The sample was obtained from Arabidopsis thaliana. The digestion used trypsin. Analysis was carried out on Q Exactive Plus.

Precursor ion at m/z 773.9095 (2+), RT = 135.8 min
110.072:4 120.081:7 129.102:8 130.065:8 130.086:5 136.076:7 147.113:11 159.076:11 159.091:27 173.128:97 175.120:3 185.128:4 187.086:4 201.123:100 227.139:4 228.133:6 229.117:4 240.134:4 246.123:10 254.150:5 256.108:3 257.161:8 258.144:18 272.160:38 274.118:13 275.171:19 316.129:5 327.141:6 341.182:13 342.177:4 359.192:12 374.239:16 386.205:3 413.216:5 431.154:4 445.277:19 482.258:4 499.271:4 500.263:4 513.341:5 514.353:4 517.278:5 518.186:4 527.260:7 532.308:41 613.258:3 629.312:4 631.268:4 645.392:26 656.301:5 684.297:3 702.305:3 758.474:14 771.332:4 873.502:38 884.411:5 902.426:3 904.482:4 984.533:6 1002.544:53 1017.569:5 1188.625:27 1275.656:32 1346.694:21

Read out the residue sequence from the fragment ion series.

The precursor ion (m/z 773.9095, charge 2+) has a neutral mass of 1545.804 Da.

From the C-terminus, the y series, with water plus one proton (19.018) as its origin:
y1 147.113: +128.095 = K
y2 275.171: +128.058 = Q
y3 374.239: +99.068 = V
y4 445.277: +71.038 = A
y5 532.308: +87.031 = S
y6 645.392: +113.084 = L/I
y7 758.474: +113.082 = L/I
y8 873.502: +115.028 = D
y9 1002.544: +129.042 = E
y10 1188.625: +186.081 = W
y11 1275.656: +87.031 = S
y12 1346.694: +71.038 = A
Step from the final y ion to the whole peptide (MH+): 200.12 = tentatively L/I + S, or T + V, order unknown

The b ladder begins at 1.007 (a proton) and is read from the N-terminus:
b2 201.123: +200.116 = tentatively L/I + S, or T + V, order unknown
b3 272.160: +71.037 = A
b4 359.192: +87.032 = S
b? 902.426: +543.234 = an unassigned stretch

Partial sequence: <gap 200.116>ASWEDLLSAVQK. Any L could be I.

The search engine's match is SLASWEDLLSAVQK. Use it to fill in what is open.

200.116: SL, 200.116 by calculation
Calculated mass 1545.804 Da; observed 1545.804 Da.

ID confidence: high
Peaks accounted for: 147.113: y1, 275.171: y2, 374.239: y3, 445.277: y4, 532.308: y5, 645.392: y6, 758.474: y7, 873.502: y8, 1002.544: y9, 1188.625: y10, 1275.656: y11, 1346.694: y12, 201.123: b2, 272.160: b3, 359.192: b4, 902.426: b8, 129.102: y1-H2O, 130.086: y1-NH3, 257.161: y2-H2O, 258.144: y2-NH3, 984.533: y9-H2O, 254.150: b3-H2O, 341.182: b4-H2O, 527.260: b5-H2O, 656.301: b6-H2O, 771.332: b7-H2O, 884.411: b8-H2O, 173.128: a2, 159.076: int(AS), 185.128: int(LA), 228.133: int(VQ), 229.117: int(DL), 246.123: int(SW-CO), 256.108: int(SW-H2O), 274.118: int(SW), 316.129: int(WE), 386.205: int(SAVQ), 431.154: int(WED), 518.186: int(SWED), 159.091: W immonium